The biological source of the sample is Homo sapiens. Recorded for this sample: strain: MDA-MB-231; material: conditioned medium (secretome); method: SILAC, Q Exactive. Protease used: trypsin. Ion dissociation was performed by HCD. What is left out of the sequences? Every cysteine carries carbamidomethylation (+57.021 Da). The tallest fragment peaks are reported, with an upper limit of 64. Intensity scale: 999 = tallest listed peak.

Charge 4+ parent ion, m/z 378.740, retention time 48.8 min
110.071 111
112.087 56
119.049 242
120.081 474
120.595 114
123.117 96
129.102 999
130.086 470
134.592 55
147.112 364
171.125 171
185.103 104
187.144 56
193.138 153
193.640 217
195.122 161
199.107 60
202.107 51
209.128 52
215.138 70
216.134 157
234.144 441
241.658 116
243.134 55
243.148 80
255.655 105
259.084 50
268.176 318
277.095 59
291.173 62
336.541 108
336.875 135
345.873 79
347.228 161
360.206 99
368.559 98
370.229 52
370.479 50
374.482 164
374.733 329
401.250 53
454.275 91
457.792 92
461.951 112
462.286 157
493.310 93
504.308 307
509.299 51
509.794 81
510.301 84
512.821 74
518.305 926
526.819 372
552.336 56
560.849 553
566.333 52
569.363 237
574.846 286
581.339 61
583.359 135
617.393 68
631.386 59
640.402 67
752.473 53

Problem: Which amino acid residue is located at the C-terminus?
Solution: The residue is lysine (K).

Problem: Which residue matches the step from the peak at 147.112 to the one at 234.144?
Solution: Delta = 87.032; match: serine (S) (residue mass 87.032).

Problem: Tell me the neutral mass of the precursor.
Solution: That works out to 1510.931 Da: (m/z − 1.00728) × 4.

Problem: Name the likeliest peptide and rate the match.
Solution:
1. KRIEAIRGQILSK (near certain)

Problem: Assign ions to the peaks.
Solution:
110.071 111 n/a
112.087 56 Imm-R-NH3
119.049 242 n/a
120.081 474 n/a
120.595 114 n/a
123.117 96 n/a
129.102 999 y(1)-H2O
130.086 470 y(1)-NH3
134.592 55 b(2)-NH3^2
147.112 364 y(1)
171.125 171 n/a
185.103 104 n/a
187.144 56 n/a
193.138 153 n/a
193.640 217 n/a
195.122 161 n/a
199.107 60 n/a
202.107 51 n/a
209.128 52 n/a
215.138 70 IE-CO internal
216.134 157 y(2)-H2O
234.144 441 y(2)
241.658 116 n/a
243.134 55 IE internal
243.148 80 n/a
255.655 105 b(4)-NH3^2
259.084 50 n/a
268.176 318 b(2)-NH3
277.095 59 n/a
291.173 62 b(5)-NH3^2
336.541 108 n/a
336.875 135 n/a
345.873 79 n/a
347.228 161 y(3)
360.206 99 n/a
368.559 98 n/a
370.229 52 n/a
370.479 50 n/a
374.482 164 p-NH3^4
374.733 329 n/a
401.250 53 y(7)^2
454.275 91 b(8)-NH3^2
457.792 92 y(8)^2
461.951 112 y(12)^3
462.286 157 y(12)^3 isotope
493.310 93 y(9)^2
504.308 307 n/a
509.299 51 n/a
509.794 81 n/a
510.301 84 b(4)-NH3
512.821 74 n/a
518.305 926 b(9)-NH3^2
526.819 372 b(9)^2
552.336 56 n/a
560.849 553 n/a
566.333 52 n/a
569.363 237 n/a
574.846 286 b(10)-NH3^2
581.339 61 b(5)-NH3
583.359 135 b(10)^2
617.393 68 n/a
631.386 59 b(11)-NH3^2
640.402 67 n/a
752.473 53 n/a

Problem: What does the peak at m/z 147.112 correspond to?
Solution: Identity of m/z 147.112: y(1) - the last residue (K), charge 1+.

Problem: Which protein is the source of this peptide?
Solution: Transforming growth factor beta-2 proprotein (TGFB2, P61812), residues 35 to 47; the same sequence is also encoded elsewhere (other genes: 1).

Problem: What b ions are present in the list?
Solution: b9 and b10.